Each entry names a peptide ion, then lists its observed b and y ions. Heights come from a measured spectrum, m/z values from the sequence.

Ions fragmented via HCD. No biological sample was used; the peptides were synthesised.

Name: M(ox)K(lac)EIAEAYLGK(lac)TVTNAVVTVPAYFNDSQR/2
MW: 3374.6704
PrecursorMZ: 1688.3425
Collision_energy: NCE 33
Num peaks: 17
175.119 69 y1
348.159 159 b2
390.210 211 y3
477.201 177 b3
590.285 94 b4
619.279 55 y5
661.323 43 b5
766.348 80 y6
861.402 53 b7
929.411 49 y7
1024.466 48 b8
1097.501 999 y9
1196.569 109 y10
1297.617 175 y11
1396.686 146 y12
1495.735 68 b12
1495.754 68 y13

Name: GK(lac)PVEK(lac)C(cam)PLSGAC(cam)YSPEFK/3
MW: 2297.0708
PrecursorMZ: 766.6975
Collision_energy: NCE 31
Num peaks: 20
147.113 218 y1
258.145 999 b2
294.181 250 y2
355.198 198 b3
392.216 169 b6^2
454.266 318 b4
520.277 881 y4
520.758 150 b8^2
583.309 209 b5
607.309 319 y5
620.816 160 b10^2
649.326 23 b11^2
758.334 150 y13^2
770.372 482 y6
783.425 416 b6
846.392 67 b14^2
1040.508 54 b8
1058.461 117 y9
1297.646 63 b11
1515.661 9 y13

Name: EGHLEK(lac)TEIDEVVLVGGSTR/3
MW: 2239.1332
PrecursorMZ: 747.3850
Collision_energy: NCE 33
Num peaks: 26
175.119 224 y1
187.071 33 b2
276.167 36 y2
363.199 38 y3
420.220 254 y4
437.214 44 b4
477.242 999 y5
498.735 176 b8^2
555.277 49 b9^2
566.257 79 b5
576.310 850 y6
612.791 216 b10^2
677.312 375 b11^2
689.394 650 y7
726.846 104 b12^2
766.373 177 b6
788.462 530 y8
867.421 78 b7
887.531 167 y9
996.463 284 b8
1109.547 161 b9
1131.600 79 y11
1224.574 170 b10
1353.617 325 b11
1452.685 123 b12
1551.754 54 b13

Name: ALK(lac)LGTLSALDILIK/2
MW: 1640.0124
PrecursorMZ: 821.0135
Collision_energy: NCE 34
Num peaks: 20
147.113 85 y1
185.128 150 b2
260.197 77 y2
373.281 113 y3
385.245 999 b3
486.365 124 y4
498.329 76 b4
555.350 21 b5
601.392 104 y5
656.398 41 b6
714.476 55 y6
769.482 42 b7
785.513 73 y7
856.514 34 b8
872.545 284 y8
985.629 191 y9
1086.677 113 y10
1143.698 717 y11
1256.782 398 y12
1456.899 47 y13